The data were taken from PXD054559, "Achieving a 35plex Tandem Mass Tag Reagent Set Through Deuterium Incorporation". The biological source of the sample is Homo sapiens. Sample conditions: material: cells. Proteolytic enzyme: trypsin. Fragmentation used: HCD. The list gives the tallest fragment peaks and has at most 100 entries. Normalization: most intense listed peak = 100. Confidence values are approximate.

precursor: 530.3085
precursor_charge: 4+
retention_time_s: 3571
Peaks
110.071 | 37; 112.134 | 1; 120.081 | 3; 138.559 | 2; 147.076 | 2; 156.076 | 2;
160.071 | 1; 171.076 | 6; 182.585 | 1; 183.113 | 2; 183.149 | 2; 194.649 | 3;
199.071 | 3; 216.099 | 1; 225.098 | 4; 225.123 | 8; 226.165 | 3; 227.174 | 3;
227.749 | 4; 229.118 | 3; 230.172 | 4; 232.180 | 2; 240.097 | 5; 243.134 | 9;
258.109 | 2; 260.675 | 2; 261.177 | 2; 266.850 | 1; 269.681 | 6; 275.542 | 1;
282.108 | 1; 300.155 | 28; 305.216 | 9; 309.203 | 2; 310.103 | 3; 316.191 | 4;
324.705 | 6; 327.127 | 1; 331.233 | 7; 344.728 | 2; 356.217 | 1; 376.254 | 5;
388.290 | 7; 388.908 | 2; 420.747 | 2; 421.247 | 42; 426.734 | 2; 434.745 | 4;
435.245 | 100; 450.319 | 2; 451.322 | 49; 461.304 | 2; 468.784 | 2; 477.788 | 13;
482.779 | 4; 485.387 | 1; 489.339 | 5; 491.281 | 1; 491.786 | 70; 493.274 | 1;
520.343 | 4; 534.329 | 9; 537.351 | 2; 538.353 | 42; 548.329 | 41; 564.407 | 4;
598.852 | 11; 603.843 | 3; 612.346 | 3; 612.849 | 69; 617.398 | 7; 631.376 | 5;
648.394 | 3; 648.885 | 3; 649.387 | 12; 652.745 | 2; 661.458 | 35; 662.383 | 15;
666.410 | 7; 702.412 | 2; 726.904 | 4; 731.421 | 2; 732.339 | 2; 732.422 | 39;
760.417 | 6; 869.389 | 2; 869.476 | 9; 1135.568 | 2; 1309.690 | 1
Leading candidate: [TMTpro]-AIQDHLLEVEQSK[TMTpro] (confidence 0.99)
Molecular formula: C81[13C]14H158N20[15N]4O29
Theoretical neutral mass: 2117.1978 Da
Intensity explained: 69%
Bonds covered: 12 of 12
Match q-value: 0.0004
From protein: Nucleoprotein TPR (TPR, P12270)
Organism: Homo sapiens
Matched peaks: 435.25: b5++ | 491.79: b6++ | 612.85: b8++ | 451.32: y1 | 538.35: y2 | 548.33: b7++ | 732.42: b4 | 110.07: immonium H | 662.38: b9++ | 649.39: y3-NH3 | 869.48: b5 | 305.22: cleaved tag | 243.13: int. LE | 225.12: int. LE-H2O | 617.40: b3 | 666.41: y3 | 324.71: y3-H2O++ | 269.68: y2++ | 489.34: b2 | 376.25: b1 | 240.10: int. EQ-H2O | 726.90: b10++ | 520.34: y2-H2O | 482.78: b6-H2O++ | 226.17: y1++ | 229.12: int. EV | 227.17: int. LL | 603.84: b8-H2O++ | 648.39: y3-H2O | 258.11: int. EQ | 426.73: b5-NH3++ | 260.68: y2-H2O++ | 216.10: int. QS | 356.22: int. LLE